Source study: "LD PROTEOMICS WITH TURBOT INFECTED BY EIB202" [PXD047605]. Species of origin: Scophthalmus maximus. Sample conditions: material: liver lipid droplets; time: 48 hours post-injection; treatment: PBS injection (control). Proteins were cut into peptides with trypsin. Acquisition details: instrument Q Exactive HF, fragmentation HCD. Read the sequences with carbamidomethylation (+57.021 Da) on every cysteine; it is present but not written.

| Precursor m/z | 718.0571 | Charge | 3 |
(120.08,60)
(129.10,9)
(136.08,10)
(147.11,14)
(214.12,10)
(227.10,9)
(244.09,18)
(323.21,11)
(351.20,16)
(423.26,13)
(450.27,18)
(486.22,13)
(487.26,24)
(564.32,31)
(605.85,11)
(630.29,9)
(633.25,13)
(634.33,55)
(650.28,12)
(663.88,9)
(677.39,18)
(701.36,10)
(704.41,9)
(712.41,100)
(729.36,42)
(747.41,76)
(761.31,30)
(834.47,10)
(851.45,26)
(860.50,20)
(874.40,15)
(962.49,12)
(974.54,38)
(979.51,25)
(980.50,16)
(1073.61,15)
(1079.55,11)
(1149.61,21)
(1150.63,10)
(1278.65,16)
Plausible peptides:
- LMQEAGVPPGVVNIIFGTGPR	near certain
PTMs: none; Cleavages seen: 10 of 20; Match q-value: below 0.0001; Precursor neutral mass: 2151.149 Da
Fragment ions: 712.41 -> y14(2+), 747.41 -> y7, 120.08 -> F immonium, 634.33 -> y6, 729.36 -> b7, 974.54 -> y9, 564.32 -> int(PPGVVN), 487.26 -> y5, 860.50 -> y8, 450.27 -> int(PPGVV), 351.20 -> int(GVPP), 980.50 -> b10, 1073.61 -> y10, 962.49 -> b10-H2O, 1079.55 -> b11, 214.12 -> int(VN), 701.36 -> a7, 630.29 -> b6, 663.88 -> y13(2+)